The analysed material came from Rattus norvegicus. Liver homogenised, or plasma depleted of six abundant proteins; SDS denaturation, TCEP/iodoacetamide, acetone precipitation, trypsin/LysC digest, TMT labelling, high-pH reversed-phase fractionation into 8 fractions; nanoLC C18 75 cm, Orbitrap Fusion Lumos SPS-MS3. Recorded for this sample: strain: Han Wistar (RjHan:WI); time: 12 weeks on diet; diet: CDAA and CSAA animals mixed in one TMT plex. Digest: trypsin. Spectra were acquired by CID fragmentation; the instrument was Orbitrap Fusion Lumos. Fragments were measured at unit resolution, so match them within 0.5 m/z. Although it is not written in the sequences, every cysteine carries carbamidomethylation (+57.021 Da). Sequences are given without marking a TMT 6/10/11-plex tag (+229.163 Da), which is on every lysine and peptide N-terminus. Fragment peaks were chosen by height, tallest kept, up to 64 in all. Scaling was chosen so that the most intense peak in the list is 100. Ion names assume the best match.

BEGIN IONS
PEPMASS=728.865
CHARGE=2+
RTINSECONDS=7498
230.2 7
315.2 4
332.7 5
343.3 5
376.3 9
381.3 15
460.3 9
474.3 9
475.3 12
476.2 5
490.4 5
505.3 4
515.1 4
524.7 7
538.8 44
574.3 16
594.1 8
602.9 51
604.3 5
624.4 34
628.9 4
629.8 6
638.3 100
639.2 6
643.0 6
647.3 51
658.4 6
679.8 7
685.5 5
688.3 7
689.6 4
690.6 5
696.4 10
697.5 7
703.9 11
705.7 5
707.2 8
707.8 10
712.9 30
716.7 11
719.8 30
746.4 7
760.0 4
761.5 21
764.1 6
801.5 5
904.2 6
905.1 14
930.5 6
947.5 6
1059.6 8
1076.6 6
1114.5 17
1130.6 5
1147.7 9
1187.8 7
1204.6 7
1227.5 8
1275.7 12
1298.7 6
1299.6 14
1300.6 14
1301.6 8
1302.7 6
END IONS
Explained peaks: 381.3: y4, 696.4: y7, 1114.5: y10, 343.3: b1, 490.4: b2, 761.5: b4, 947.5: b6, 474.3: b6^2, 1076.6: b7, 538.8: b7^2, 1147.7: b8, 574.3: b8^2, 1204.6: b9, 602.9: b9^2, 1275.7: b10, 638.3: b10^2, 475.3: y9-H2O^2, 801.5: b5-NH3, 930.5: b6-NH3, 1059.6: b7-NH3, 1130.6: b8-NH3, 1187.8: b9-NH3, 315.2: a1, 719.8: precursor-H2O^2
Call: IFRDGEEAGAY
ID confidence: very high, 99%
Competing matches: -
Mods: only the fixed ones | Chemical formula: C62[13C]4H98N15[15N]O21 | Calculated monoisotopic mass: 1455.7197 Da | Cleavages seen: 8 of 10 | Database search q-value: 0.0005 | Protein match: Protein disulfide-isomerase A3 (Pdia3, P11598) | Protein positions: 105-115 | Taxon: Rattus norvegicus | Neutral mass: 1455.715 Da | Cleavage: one end was not made by the enzyme